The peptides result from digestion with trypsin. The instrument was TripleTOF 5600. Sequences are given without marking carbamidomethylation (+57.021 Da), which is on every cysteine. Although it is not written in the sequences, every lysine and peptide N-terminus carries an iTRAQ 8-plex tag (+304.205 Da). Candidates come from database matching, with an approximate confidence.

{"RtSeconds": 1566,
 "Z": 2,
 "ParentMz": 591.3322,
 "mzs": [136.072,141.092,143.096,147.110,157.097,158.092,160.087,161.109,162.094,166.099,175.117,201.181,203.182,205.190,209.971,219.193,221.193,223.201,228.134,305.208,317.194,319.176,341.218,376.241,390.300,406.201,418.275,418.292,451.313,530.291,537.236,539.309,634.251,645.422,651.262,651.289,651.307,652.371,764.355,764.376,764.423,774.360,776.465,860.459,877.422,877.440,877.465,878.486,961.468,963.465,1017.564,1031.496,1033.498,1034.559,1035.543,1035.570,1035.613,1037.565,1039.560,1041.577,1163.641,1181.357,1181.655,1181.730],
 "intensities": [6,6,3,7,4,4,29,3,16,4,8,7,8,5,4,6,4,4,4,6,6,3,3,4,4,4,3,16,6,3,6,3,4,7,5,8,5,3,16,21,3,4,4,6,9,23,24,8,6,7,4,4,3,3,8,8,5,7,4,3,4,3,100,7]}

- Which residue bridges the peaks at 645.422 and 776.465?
  Observed 131.043, residue mass 131.040, matched to methionine (M).

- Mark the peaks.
  158.09: y1-NH3; 175.12: y1; 319.18: y3; 390.30: a1; 406.20: y4; 418.29: b1; 537.24: y5; 634.25: y6-NH3; 645.42: b3; 651.29: y6; 764.38: y7; 776.47: b4; 1181.66: precursor

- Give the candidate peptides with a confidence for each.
  ILNMSSGR
Chance of being right: 99%
Next best: none

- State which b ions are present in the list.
  b1, b3 and b4.